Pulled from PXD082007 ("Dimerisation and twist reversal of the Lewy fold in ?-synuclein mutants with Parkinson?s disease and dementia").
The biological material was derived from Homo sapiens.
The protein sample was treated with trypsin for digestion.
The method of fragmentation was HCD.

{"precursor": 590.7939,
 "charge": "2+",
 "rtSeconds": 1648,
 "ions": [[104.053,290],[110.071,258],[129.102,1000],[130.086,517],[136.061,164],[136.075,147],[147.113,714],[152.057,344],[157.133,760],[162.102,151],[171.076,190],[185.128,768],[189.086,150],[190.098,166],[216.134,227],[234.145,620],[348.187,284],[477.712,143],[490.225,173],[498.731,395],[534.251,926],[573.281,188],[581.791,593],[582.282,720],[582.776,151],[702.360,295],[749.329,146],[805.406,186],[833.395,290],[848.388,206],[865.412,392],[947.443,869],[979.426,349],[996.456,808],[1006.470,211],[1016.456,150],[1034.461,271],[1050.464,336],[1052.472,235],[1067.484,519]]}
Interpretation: LAMTREMNSK
Confidence in the match: 99%
Chemical formula: C47H85N15O16S2 | Monoisotopic mass: 1179.5740 Da | Precursor error: -0.6 ppm | Bonds covered: 7 of 9 | Protein: Protein kinase C and casein kinase substrate in neurons protein 1 (PACSIN1, Q9BY11) | Residues whose order the peaks leave open: T4-E6
Fragment matches: 104.053 -> imm. M, 129.102 -> y1-H2O, 130.086 -> y1-NH3, 147.113 -> y1, 157.133 -> a2, 185.128 -> b2, 216.134 -> y2-H2O, 234.145 -> y2, 348.187 -> y3, 490.225 -> y8-NH3²⁺, 498.731 -> y8²⁺, 534.251 -> y9²⁺, 581.791 -> precursor-H2O²⁺, 582.282 -> precursor-NH3²⁺, 702.360 -> b6, 805.406 -> a7, 833.395 -> b7, 848.388 -> y7-NH3, 865.412 -> y7, 947.443 -> b8, 979.426 -> y8-NH3, 996.456 -> y8, 1016.456 -> b9-H2O, 1034.461 -> b9, 1050.464 -> y9-NH3, 1067.484 -> y9